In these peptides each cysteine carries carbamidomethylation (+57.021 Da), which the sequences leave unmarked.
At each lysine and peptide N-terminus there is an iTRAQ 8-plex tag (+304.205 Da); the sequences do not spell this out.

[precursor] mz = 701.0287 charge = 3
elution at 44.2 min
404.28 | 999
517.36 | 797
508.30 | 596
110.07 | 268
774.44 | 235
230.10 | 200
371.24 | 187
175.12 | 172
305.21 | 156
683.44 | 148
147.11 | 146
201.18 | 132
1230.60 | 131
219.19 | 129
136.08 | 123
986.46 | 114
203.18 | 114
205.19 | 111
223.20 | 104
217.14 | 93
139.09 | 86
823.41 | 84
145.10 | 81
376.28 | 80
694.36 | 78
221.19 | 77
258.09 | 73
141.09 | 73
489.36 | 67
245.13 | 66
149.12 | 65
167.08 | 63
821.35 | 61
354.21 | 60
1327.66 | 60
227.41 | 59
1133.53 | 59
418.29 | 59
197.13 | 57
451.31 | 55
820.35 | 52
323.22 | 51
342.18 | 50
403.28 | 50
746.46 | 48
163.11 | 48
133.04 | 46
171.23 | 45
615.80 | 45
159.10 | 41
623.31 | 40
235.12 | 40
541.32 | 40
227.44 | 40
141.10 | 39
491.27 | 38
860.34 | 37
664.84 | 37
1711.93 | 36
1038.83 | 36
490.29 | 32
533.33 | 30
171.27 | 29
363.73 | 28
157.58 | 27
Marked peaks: {"110.07": "H immonium", "133.04": "C(cam) immonium", "136.08": "Y immonium", "175.12": "y1", "197.13": "internal-PV", "217.14": "internal-PF-CO", "230.10": "internal-PC-CO", "235.12": "internal-HP", "245.13": "internal-PF", "258.09": "internal-PC", "342.18": "internal-PPF", "354.21": "y3-NH3", "371.24": "y3", "376.28": "a1", "404.28": "b1", "489.36": "a2", "490.29": "y4-H2O", "491.27": "y4-NH3", "508.30": "y4", "517.36": "b2", "615.80": "y10++", "623.31": "y5", "694.36": "y6", "746.46": "a4", "774.44": "b4", "823.41": "y7", "986.46": "y8", "1133.53": "y9", "1230.60": "y10", "1327.66": "y11"}
Candidate peptides:
- VIPCPPFYEADHPVR | 99%
Modified residues: only the fixed ones
Precursor mass error: -6.0 ppm
Cleavages seen: 12 of 14
Residues whose order the peaks leave open: P3-C4, P13-V14

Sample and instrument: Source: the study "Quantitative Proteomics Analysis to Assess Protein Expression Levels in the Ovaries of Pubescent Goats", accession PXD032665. Sample source (organism): Capra hircus. Conditions of this sample: strain: Anhui white goat; material: ovary; itraq mix: prepubertal and pubertal ovaries. Proteins were digested with trypsin. The spectra were recorded on Q Exactive HF.